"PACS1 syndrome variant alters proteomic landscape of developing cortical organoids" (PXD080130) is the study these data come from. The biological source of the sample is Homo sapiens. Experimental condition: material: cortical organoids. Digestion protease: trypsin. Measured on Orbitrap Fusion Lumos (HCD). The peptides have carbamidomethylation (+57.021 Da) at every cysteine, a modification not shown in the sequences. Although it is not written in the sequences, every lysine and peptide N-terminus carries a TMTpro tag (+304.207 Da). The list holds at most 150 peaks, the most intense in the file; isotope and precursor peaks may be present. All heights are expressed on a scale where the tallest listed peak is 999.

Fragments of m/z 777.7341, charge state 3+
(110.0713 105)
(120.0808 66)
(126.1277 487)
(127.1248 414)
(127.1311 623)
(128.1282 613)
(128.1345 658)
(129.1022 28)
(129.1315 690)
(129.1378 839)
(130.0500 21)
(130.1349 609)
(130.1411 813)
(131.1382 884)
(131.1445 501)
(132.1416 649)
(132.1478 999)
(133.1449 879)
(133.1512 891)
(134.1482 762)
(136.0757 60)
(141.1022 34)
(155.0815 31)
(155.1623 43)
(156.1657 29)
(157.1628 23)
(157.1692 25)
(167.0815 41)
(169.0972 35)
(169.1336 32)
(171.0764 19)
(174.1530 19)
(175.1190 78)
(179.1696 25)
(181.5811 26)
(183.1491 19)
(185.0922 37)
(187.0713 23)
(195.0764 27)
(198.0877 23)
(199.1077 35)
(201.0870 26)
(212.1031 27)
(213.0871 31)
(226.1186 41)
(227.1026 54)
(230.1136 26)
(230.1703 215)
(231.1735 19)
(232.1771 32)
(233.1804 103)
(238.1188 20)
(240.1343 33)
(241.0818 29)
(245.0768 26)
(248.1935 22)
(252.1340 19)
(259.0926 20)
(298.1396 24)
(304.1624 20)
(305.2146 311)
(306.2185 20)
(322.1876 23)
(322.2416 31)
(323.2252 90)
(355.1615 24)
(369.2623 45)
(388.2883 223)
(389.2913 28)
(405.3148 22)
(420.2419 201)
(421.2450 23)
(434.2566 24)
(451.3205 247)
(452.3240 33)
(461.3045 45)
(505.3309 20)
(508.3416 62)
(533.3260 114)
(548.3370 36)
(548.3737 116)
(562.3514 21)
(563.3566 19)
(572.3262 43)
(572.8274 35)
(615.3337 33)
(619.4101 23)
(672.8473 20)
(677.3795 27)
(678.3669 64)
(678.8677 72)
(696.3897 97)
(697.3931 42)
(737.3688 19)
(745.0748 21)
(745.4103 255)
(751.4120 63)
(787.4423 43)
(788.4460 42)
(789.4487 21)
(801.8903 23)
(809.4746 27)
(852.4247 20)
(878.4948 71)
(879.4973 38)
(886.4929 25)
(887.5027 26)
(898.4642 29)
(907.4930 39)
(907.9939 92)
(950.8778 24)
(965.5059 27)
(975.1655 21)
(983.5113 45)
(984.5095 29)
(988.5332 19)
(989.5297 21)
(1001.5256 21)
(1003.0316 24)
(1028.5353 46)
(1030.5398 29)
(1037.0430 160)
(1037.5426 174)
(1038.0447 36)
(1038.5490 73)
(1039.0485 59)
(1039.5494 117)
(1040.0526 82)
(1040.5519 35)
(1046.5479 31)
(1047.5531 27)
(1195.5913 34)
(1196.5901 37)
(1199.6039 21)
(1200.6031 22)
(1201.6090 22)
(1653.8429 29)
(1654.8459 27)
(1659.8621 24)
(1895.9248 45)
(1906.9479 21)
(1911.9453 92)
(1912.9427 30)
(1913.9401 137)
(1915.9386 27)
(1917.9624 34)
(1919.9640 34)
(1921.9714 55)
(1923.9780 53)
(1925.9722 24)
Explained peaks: reporter 132.1478, reporter 133.1512, reporter 131.1382, reporter 133.1449, reporter 129.1378, reporter 130.1411, reporter 134.1482, reporter 129.1315, reporter 128.1345, reporter 132.1416, reporter 127.1311, reporter 128.1282, reporter 130.1349, reporter 131.1445, reporter 126.1277, reporter 127.1248, tag ion 305.2146, y1 451.3205, b1 420.2419, b2 533.3260, b3 696.3897, y14 1911.9453, y10(2+) M+1 678.8677, b5-98 878.4948, immonium F 120.0808, y10(2+) 678.3669, y2 508.3416, immonium Y 136.0757, y8(2+) 572.3262, b3 M+1 697.3931, y14-98(2+) 907.4930, b5-98 M+1 879.4973, y8(2+) M+1 572.8274, y1 M+1 452.3240, y14 M+1 1912.9427, b4 809.4746, y6 M+1 887.5027, y6 886.4929, b1 M+1 421.2450, precursor-98(3+) 745.0748, tag ion M+1 306.2185, a2 505.3309
Match: DIYLS[Phospho]PDRTGSSFGK
Assignment confidence: 99%
PTMs: phosphorylation on S5
Error: -0.0 ppm
Matched intensity: 73%
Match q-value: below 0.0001
Protein: U2 small nuclear ribonucleoprotein auxiliary factor 35 kDa subunit-related protein 2 (ZRSR2, Q15696)
Residues: 345-359
Species: Homo sapiens
Neutral mass: 2330.180 Da
Stretches of unproven order: P6-D7, R8-T9, G10-F13